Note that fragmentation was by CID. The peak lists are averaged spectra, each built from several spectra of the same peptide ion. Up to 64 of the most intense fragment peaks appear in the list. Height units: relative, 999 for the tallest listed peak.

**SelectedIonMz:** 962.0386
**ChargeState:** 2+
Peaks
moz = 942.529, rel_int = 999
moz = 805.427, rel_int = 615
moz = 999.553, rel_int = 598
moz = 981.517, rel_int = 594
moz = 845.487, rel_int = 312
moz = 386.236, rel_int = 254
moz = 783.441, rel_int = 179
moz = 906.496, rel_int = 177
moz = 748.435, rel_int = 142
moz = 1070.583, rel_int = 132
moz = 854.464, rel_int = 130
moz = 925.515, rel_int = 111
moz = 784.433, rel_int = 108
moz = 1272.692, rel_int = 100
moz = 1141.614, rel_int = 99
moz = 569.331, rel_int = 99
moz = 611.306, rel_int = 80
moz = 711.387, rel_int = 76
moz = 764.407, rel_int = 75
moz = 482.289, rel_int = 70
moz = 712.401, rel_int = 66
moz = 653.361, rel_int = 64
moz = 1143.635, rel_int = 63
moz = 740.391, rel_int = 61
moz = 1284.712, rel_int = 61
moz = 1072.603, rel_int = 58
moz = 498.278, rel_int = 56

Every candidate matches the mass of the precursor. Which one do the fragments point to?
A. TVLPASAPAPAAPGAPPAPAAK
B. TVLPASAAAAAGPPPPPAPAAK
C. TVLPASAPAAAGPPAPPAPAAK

B fits best.

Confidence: 99%
Fragment annotation: {"y4": 386.236, "b5": 482.289, "b6": 569.331, "b8": 711.387, "y17-H2O^2+": 712.401, "y8": 748.435, "b9-H2O": 764.407, "y19^2+": 805.427, "y9": 845.487, "b11-H2O": 906.496, "y10-NH3": 925.515, "y10": 942.529, "b12": 981.517, "y11": 999.553, "y12": 1070.583, "y13": 1141.614, "b15": 1272.692}